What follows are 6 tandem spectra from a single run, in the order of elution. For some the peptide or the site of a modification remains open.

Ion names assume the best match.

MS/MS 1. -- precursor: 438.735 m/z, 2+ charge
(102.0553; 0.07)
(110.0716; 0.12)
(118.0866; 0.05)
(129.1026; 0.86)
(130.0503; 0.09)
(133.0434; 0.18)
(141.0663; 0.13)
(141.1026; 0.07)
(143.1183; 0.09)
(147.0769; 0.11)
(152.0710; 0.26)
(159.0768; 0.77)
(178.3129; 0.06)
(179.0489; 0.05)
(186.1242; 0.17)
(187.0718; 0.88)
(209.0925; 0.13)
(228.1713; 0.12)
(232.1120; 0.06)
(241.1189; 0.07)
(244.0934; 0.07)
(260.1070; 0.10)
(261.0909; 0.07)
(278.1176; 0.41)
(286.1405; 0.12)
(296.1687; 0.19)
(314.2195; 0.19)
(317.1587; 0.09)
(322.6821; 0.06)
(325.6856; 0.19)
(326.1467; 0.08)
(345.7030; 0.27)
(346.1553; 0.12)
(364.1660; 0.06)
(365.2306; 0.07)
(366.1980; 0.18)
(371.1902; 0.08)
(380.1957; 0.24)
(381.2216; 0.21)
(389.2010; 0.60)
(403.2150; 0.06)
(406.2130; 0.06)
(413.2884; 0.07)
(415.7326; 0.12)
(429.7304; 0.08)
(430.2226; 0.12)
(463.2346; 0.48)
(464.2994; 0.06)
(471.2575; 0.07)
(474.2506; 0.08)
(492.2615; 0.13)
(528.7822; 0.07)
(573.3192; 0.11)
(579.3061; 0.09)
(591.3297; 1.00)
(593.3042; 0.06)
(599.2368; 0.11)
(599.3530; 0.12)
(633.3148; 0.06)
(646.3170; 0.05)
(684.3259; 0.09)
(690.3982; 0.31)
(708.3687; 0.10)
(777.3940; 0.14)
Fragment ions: -
Assignment: unassigned

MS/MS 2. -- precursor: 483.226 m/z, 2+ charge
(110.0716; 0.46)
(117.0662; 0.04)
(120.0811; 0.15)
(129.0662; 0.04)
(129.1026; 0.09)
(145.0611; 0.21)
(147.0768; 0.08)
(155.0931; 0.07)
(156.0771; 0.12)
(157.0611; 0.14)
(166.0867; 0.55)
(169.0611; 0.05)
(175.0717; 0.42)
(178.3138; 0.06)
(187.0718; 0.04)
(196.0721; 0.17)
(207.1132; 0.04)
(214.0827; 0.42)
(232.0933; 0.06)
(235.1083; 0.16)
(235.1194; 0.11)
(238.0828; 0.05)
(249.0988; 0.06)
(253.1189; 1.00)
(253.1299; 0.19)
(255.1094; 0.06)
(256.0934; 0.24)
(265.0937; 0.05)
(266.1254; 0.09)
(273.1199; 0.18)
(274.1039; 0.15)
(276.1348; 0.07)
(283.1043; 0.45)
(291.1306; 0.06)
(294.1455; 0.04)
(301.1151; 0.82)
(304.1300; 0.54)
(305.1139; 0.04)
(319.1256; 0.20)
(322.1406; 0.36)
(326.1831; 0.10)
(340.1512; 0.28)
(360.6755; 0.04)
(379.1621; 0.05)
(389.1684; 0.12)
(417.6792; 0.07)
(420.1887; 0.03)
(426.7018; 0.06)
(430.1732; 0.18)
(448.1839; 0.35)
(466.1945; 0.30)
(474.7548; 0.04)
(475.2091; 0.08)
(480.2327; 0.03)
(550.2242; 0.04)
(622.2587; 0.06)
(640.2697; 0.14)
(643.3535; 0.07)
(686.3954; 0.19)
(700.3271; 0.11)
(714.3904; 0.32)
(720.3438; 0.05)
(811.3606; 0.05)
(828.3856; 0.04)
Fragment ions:
ion	m/z
y3+	326.1831
y7+	700.3271
y8+	828.3856
b2+	266.1254
b6+	640.2697
b7++	389.1684
b8++	417.6792
y8-NH3+	811.3606
b2-NH3+	249.0988
b6-H2O+	622.2587
immonium H	110.0716
Assignment: HQSASEHGL
Certainty: 85%
Backbone bonds with an ion: 5 of 8

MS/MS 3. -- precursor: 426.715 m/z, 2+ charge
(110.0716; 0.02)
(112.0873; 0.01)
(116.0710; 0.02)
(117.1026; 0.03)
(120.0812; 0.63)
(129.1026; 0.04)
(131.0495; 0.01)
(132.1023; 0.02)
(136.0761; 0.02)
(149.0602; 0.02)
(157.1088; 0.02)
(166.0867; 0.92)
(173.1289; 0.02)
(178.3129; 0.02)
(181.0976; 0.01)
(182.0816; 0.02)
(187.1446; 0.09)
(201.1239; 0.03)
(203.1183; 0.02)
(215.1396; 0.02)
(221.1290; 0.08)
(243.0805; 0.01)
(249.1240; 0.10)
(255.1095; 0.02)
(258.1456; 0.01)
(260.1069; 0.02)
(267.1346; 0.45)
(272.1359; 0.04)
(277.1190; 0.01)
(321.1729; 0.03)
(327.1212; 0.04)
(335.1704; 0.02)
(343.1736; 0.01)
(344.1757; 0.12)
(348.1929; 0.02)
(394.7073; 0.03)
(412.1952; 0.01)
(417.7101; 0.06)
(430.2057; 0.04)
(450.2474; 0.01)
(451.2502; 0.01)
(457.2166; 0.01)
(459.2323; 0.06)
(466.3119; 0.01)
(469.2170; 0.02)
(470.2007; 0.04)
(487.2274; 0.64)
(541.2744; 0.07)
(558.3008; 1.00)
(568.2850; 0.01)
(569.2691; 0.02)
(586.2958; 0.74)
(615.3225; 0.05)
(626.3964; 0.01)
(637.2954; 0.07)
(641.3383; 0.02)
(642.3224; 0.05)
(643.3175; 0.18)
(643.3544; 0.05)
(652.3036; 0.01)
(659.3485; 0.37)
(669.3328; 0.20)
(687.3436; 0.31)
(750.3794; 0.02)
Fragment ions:
ion	m/z
y1+	166.0867
y2+	267.1346
b2+	272.1359
b3+	343.1736
b4+	430.2057
b5+	487.2274
b6+	586.2958
b7+	687.3436
b7++	344.1757
y2-H2O+	249.1240
y3-H2O+	348.1929
b2-NH3+	255.1095
b4-H2O+	412.1952
b5-H2O+	469.2170
b5-NH3+	470.2007
b6-H2O+	568.2850
b6-NH3+	569.2691
b7-H2O+	669.3328
b7-H2O++	335.1704
a5+	459.2323
a6+	558.3008
a7+	659.3485
p-H2O++	417.7101
VT-CO internal	173.1289
VT internal	201.1239
GVT internal	258.1456
immonium R-NH3	112.0873
immonium F	120.0812
Assignment: RDASGVTF
Certainty: 95%
Backbone bonds with an ion: 6 of 7

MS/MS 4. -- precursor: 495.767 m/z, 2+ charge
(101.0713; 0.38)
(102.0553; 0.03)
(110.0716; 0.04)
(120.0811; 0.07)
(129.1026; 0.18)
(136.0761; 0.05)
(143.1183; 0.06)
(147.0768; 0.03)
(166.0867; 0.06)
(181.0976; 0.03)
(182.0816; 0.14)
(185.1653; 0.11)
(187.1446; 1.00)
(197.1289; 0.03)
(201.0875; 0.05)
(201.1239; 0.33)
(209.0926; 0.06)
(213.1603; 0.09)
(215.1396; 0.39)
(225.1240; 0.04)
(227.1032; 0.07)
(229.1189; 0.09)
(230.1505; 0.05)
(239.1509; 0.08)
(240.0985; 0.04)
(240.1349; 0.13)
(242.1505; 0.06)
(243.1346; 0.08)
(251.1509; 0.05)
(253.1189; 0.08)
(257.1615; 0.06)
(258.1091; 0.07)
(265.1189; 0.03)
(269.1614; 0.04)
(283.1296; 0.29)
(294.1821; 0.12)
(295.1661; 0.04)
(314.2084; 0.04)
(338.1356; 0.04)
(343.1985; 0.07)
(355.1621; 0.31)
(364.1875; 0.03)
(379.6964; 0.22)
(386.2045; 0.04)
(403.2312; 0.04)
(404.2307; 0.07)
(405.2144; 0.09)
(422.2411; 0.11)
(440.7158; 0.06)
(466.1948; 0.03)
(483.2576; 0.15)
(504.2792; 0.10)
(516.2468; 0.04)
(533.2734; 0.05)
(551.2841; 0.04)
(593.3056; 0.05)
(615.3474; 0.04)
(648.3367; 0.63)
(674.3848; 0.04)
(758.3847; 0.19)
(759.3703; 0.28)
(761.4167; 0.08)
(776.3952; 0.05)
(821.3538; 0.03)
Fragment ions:
ion	m/z
y1+	166.0867
y2+	294.1821
y3+	422.2411
y4+	551.2841
y5+	648.3367
y6+	776.3952
b2+	215.1396
b3+	343.1985
y3-H2O+	404.2307
y3-NH3+	405.2144
y4-H2O+	533.2734
y6-H2O+	758.3847
y6-NH3+	759.3703
y6-H2O++	379.6964
b2-H2O+	197.1289
a2+	187.1446
PE-H2O internal	209.0926
PE internal	227.1032
EQ-H2O internal	240.0985
LQ internal	242.1505
QK internal	257.1615
EQ internal	258.1091
QPE internal	355.1621
EQK internal	386.2045
PEQK internal	483.2576
immonium Q	101.0713
immonium E	102.0553
immonium F	120.0811
Assignment: TLQPEQKF
Certainty: 98%
Backbone bonds with an ion: 6 of 7

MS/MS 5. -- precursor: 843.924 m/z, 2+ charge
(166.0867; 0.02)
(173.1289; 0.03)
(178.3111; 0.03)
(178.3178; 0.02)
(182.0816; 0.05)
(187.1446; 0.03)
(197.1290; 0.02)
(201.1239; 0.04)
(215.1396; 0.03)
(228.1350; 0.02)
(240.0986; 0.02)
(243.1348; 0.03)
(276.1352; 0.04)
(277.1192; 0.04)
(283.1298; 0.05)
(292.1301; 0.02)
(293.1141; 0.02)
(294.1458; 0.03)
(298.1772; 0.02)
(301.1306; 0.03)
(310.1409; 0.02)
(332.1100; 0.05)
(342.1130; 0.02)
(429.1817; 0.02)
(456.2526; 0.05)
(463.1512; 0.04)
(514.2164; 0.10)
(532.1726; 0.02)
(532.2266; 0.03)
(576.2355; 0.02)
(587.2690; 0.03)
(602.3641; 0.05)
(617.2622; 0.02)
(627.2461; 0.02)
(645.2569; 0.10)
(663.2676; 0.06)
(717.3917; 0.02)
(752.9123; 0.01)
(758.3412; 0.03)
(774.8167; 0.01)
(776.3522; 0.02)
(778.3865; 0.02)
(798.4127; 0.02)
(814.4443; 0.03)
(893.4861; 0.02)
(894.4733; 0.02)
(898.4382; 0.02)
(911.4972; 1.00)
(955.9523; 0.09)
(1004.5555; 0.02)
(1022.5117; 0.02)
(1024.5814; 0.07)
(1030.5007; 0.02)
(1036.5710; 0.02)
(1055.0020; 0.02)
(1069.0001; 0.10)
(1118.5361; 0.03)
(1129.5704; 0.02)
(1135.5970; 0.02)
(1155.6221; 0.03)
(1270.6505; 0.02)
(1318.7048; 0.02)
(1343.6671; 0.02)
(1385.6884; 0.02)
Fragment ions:
ion	m/z
y5+	602.3641
y6+	717.3917
y7+	814.4443
y8+	911.4972
y8++	456.2526
y9+	1024.5814
y10+	1155.6221
y11+	1270.6505
y12+	1385.6884
b2+	201.1239
b5+	532.2266
b6+	663.2676
b7+	776.3522
y8-H2O+	893.4861
y8-NH3+	894.4733
b5-H2O+	514.2164
b6-H2O+	645.2569
b7-H2O+	758.3412
a2+	173.1289
IT-CO internal	187.1446
IT-H2O internal	197.1290
IT internal	215.1396
NI internal	228.1350
PPD internal	310.1409
TDD internal	332.1100
TDDM internal	463.1512
Assignment: SITDDMIPPDSNIRL
Certainty: 99%
Backbone bonds with an ion: 9 of 14

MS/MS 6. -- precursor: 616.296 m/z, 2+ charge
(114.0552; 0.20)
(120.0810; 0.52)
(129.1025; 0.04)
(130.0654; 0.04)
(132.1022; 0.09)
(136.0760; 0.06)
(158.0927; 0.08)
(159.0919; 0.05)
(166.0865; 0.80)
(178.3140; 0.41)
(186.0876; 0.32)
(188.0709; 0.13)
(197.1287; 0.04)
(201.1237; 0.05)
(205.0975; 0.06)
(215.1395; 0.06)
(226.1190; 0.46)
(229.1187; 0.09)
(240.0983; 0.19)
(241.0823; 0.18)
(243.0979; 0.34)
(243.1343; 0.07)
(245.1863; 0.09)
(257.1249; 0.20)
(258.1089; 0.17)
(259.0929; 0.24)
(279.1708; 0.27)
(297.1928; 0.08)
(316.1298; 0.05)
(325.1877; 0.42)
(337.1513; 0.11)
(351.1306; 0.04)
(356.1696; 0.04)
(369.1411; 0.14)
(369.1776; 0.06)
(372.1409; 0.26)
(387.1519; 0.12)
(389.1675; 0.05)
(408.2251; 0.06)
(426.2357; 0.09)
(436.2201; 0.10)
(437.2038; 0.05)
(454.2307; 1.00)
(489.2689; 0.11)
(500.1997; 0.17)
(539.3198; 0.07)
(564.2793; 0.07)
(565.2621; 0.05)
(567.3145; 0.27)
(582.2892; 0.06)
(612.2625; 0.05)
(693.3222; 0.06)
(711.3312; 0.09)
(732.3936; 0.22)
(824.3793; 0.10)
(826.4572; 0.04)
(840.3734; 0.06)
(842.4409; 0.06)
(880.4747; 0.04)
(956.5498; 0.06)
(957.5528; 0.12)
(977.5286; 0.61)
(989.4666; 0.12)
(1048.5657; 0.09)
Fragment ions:
ion	m/z
y1+	166.0865
y2+	279.1708
y6+	732.3936
b1+	114.0552
b2+	243.0979
b3+	372.1409
b4+	500.1997
b7+	824.3793
y4-H2O+	489.2689
y7-H2O+	842.4409
PQV internal	325.1877
EEQ-H2O internal	369.1411
EEQ internal	387.1519
PQVE internal	454.2307
PQVEL internal	567.3145
immonium F	120.0810
Assignment: (+42.01)-AEEQPQVELF
Certainty: 98%
Backbone bonds with an ion: 7 of 9

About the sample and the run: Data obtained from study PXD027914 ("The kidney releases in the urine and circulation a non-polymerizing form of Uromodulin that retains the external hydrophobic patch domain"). Source species: Homo sapiens. Enzymatic digestion was performed using chymotrypsin. Fragmentation was carried out by HCD.